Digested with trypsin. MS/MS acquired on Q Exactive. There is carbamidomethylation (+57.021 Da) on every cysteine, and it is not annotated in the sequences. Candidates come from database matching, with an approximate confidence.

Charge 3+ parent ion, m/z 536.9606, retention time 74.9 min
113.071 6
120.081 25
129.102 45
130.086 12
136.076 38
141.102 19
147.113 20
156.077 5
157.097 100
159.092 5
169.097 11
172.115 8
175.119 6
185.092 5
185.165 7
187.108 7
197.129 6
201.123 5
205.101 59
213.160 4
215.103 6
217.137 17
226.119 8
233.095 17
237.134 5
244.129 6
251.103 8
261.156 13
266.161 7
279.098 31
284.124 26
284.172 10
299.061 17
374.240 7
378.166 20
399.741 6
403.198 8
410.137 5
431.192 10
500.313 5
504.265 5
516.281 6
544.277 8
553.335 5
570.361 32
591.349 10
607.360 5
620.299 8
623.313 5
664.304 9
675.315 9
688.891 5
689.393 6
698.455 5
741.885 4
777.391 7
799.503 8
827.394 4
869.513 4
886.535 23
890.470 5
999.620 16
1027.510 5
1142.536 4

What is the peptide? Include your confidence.
TMYDVLSTKPVLNK
Estimated probability: 99%

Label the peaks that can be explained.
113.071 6 ?
120.081 25 ?
129.102 45 y1-H2O
130.086 12 y1-NH3
136.076 38 Y immonium
141.102 19 ?
147.113 20 y1
156.077 5 ?
157.097 100 ?
159.092 5 ?
169.097 11 ?
172.115 8 ?
175.119 6 ?
185.092 5 ?
185.165 7 ?
187.108 7 ?
197.129 6 ?
201.123 5 ?
205.101 59 a2
213.160 4 ?
215.103 6 ?
217.137 17 ?
226.119 8 ?
233.095 17 b2
237.134 5 ?
244.129 6 y2-NH3
251.103 8 ?
261.156 13 y2
266.161 7 ?
279.098 31 ?
284.124 26 ?
284.172 10 ?
299.061 17 ?
374.240 7 y3
378.166 20 int(YDV)
399.741 6 ?
403.198 8 ?
410.137 5 int(MYD)
431.192 10 ?
500.313 5 y9^2+
504.265 5 ?
516.281 6 ?
544.277 8 ?
553.335 5 y5-NH3
570.361 32 y5
591.349 10 ?
607.360 5 y11^2+
620.299 8 ?
623.313 5 ?
664.304 9 ?
675.315 9 ?
688.891 5 y12^2+
689.393 6 y12^2+ 13C
698.455 5 y6
741.885 4 ?
777.391 7 ?
799.503 8 y7
827.394 4 ?
869.513 4 y8-NH3
886.535 23 y8
890.470 5 ?
999.620 16 y9
1027.510 5 ?
1142.536 4 ?

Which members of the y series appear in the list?
y1, y2, y3, y5, y6, y7, y8, y9, y11 and y12.

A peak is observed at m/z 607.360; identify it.
m/z 607.360 = y11^2+; the last 11 residues (DVLSTKPVLNK), charge 2+.

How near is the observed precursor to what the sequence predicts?
A theoretical m/z of 536.9604 puts the error at +0.4 ppm.

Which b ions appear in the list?
b2.